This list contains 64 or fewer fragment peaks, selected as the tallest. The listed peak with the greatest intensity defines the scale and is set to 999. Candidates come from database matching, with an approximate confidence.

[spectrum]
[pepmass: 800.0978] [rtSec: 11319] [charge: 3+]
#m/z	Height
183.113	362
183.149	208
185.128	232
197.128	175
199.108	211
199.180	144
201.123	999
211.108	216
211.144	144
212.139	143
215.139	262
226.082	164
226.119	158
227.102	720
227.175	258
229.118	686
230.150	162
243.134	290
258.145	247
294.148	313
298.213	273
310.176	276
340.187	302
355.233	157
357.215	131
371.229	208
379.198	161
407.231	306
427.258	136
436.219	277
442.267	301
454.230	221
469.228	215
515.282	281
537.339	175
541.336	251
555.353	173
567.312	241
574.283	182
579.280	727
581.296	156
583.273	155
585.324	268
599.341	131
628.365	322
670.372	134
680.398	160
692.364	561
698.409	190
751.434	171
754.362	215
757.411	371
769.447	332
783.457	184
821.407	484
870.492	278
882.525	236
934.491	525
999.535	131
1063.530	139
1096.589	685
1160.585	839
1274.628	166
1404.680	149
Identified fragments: 185.13 is internal IA, 199.11 is internal PE-28, 199.18 is internal LI-28, 201.12 is a2, 211.11 is b2-18, 215.14 is internal IE-28, 227.10 is internal PE, 227.18 is internal LI, 229.12 is b2, 230.15 is y2-64, 243.13 is internal IE, 258.15 is internal SGL, 294.15 is y2, 298.21 is internal LIA, 310.18 is b3-18, 340.19 is internal PEI, 355.23 is internal GLIA, 357.22 is internal VSGL, 371.23 is internal SGLI, 407.23 is y3, 427.26 is internal ALIE, 454.23 is b5-18, 469.23 is internal PEIE, 515.28 is y5-64, 567.31 is b6-18, 579.28 is y5, 585.32 is b6, 628.37 is y6-64, 680.40 is b7-18, 692.36 is y6, 698.41 is b7, 751.43 is b8-18, 757.41 is y7-64, 769.45 is b8, 821.41 is y7, 870.49 is y8-64, 882.53 is b9, 934.49 is y8, 999.54 is y9-64, 1063.53 is y9, 1096.59 is y10-64, 1160.59 is y10, 1274.63 is y11
Top hit: EVVSGLIALIENPEIEIGDLM[+15.9949]K (almost certain)
Mods: oxidation on M21
Monoisotopic mass: 2397.2713 Da
Mass error: +0.1 ppm
Cleavages seen: 14 of 21
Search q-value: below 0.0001
From protein: DNA gyrase subunit A (gyrA, Q8KG27)
Neutral mass: 2397.272 Da
Order not fixed by the main ion series: E1-V2, V3-L6, I10-E11, G18-D19, M21-K22

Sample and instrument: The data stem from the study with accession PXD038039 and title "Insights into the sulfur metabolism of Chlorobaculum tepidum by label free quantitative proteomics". Taxonomy: Chlorobaculum tepidum TLS. Recorded for this sample: material: whole cell lysate; time: 40 hours post incubation. The proteins were cleaved with trypsin. Fragmented using HCD.